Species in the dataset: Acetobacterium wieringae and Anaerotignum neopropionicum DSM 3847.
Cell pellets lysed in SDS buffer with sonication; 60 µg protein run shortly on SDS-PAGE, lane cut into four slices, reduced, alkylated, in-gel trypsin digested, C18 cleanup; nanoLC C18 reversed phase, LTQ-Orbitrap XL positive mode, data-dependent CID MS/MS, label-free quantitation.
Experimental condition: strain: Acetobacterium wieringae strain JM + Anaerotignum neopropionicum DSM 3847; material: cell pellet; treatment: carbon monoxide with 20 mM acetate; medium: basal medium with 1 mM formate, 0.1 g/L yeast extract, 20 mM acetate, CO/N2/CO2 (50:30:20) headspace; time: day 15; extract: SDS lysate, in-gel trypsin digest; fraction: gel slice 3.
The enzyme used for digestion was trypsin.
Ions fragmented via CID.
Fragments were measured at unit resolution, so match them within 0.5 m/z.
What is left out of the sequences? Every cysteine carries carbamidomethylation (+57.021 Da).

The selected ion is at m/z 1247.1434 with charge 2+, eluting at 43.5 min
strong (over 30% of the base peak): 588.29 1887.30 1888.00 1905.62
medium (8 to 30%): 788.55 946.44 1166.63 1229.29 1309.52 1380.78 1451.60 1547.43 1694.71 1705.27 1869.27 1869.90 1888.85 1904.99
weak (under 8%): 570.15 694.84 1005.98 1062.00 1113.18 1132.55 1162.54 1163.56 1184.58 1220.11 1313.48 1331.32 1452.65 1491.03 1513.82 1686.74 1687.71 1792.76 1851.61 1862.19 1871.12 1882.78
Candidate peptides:
* IANAIGATSGSVAAFTDSASIPSWAK (confidence 90%)
Monoisotopic mass: 2492.2547 Da
Precursor error: +7.0 ppm
Explained intensity: 68%
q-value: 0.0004
Neutral mass: 2492.272 Da
Identified fragments: b21 at 1905.62; y5 at 588.29; b21-H2O at 1888.00; y12 at 1309.52; y14 at 1451.60; y13 at 1380.78; y7 at 788.55; y9 at 946.44; y17 at 1694.71; b14-H2O at 1166.63; b17 at 1547.43; y11 at 1162.54; b14 at 1184.58; b19-H2O at 1687.71; y19 at 1882.78; y5-H2O at 570.15; b20 at 1792.76; y11 isotope at 1163.56; b15-H2O at 1313.48; y21++ at 1005.98; y14 isotope at 1452.65